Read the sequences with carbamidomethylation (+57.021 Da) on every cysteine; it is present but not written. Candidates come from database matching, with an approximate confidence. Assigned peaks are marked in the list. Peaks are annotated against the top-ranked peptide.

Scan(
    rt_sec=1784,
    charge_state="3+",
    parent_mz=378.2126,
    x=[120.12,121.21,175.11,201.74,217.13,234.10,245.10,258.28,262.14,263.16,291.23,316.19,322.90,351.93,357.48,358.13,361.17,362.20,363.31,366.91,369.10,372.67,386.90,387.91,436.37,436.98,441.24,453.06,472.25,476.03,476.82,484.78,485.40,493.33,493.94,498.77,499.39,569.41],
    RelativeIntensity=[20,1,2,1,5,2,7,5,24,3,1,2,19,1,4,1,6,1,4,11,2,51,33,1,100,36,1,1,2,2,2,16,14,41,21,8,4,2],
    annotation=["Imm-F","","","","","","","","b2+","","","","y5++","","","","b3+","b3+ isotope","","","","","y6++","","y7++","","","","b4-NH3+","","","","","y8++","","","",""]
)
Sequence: FNVQELARR, probability 99%
PTMs: none | Monoisotopic mass: 1131.6149 Da | Matched intensity: 54% | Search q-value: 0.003 | Measured neutral mass: 1131.616 Da

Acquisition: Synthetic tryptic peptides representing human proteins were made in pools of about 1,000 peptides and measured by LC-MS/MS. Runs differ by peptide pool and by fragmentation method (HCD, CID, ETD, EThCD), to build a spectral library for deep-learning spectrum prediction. Recorded for this sample: run type: standard; material: synthetic tryptic peptide pool. Measured on Orbitrap Fusion ETD (CID). Fragment m/z values are accurate only to about 0.5. The peptides are synthetic standards.